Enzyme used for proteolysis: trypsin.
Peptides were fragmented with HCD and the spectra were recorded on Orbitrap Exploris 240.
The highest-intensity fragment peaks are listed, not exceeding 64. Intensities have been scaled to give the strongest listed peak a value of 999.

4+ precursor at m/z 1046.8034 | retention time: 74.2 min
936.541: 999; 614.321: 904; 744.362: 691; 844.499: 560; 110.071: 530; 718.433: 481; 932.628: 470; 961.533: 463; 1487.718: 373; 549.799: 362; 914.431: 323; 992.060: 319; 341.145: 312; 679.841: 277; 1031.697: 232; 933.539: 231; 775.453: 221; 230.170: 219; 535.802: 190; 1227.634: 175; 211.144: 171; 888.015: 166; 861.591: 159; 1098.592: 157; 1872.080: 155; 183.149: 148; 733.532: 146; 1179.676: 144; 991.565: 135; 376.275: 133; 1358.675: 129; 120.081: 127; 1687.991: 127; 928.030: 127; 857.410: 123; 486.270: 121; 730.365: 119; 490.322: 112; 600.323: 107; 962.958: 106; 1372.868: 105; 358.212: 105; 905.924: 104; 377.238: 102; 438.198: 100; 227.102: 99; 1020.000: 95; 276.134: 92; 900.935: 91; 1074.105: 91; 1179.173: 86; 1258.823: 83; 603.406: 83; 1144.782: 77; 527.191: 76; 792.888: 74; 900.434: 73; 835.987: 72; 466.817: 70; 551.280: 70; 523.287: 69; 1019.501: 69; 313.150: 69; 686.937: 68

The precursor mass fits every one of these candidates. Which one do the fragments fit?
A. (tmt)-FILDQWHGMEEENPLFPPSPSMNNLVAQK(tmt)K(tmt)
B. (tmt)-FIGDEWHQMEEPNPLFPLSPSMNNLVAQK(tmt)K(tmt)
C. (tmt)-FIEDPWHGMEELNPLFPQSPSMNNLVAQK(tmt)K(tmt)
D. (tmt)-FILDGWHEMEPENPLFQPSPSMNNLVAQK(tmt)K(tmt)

Pick D, (tmt)-FILDGWHEMEPENPLFQPSPSMNNLVAQK(tmt)K(tmt). Ion matches (b and y): 19 for A, 15 for B, 21 for C and 36 for D.

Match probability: 0.99
Identified fragments:
mz,ion
376.275,y1
733.532,y2
861.591,y3
932.628,y4
466.817,y4^2
1031.697,y5
1144.782,y6
1258.823,y7
1372.868,y8
686.937,y8^2
1687.991,y11
844.499,y11^2
888.015,y12^2
1872.080,y13
936.541,y13^2
1074.105,y15^2
1179.173,y17^2
377.238,b1
490.322,b2
603.406,b3
718.433,b4
775.453,b5
961.533,b6
1098.592,b7
549.799,b7^2
1227.634,b8
614.321,b8^2
1358.675,b9
679.841,b9^2
1487.718,b10
744.362,b10^2
792.888,b11^2
857.410,b12^2
914.431,b13^2
962.958,b14^2
1019.501,b15^2
835.987,y11-NH3^2
928.030,y13-NH3^2
991.565,y14-H2O^2
992.060,y14-NH3^2
905.924,b13-NH3^2
933.539,a6
183.149,internal-PL-CO
211.144,internal-PL
227.102,internal-EP
276.134,internal-FQ
313.150,internal-QPS
341.145,internal-PEN
358.212,internal-PLF
438.198,internal-PENP
486.270,internal-PLFQ
527.191,internal-HEME
551.280,internal-PENPL
110.071,imm(H)
120.081,imm(F)
230.170,intact tag
1020.000,b15^2 13C
1179.676,y17^2 13C